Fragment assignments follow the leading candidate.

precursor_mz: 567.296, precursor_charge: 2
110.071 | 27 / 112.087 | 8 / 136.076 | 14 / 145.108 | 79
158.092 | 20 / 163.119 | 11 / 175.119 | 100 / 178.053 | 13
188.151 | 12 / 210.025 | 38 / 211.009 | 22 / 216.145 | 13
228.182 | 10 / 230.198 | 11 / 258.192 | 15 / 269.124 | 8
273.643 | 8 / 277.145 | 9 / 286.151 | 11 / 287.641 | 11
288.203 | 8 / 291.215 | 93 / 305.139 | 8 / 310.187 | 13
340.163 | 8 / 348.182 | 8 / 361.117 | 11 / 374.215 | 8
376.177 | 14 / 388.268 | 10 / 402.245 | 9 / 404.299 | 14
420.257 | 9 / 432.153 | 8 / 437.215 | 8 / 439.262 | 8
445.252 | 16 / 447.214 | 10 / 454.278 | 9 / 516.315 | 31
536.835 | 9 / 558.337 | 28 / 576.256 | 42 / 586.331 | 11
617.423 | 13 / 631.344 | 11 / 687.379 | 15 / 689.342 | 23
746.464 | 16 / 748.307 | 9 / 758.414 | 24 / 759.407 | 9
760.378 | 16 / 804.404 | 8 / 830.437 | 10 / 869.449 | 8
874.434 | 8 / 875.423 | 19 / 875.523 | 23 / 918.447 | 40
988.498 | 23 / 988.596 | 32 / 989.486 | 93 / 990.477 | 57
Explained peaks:
* 175.119 = y1
* 374.215 = y3
* 445.252 = y4
* 558.337 = y5
* 687.379 = y6
* 758.414 = y7
* 918.447 = y8
* 216.145 = b1
* 376.177 = b2
* 447.214 = b3
* 576.256 = b4
* 689.342 = b5
* 760.378 = b6
* 158.092 = y1-NH3
* 286.151 = y2-NH3
* 188.151 = a1
* 348.182 = a2
* 361.117 = int. C(+57.02)AE
* 112.087 = Imm-R-NH3
* 145.108 = cleaved tag
Suggested sequence: (+144.10)-AC(+57.02)AEIAAQR (very strong, 99%)
Modified residues: an iTRAQ 4-plex tag on the N-terminus and carbamidomethylation on C2; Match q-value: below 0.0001; Protein match: E3 ubiquitin-protein ligase UBR4 (Ubr4, A2AN08); Location: 3275-3283; Species: Mus musculus; Measured neutral mass: 1132.577 Da; Residues the ladder does not order: A7-Q8

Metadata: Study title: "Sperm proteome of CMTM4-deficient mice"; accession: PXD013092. Taxonomy: Mus musculus. The sample: material: sperm; itraq mix: Cmtm4 knockout and wild type. The proteins underwent trypsin digestion. The instrument in this experiment was Q Exactive.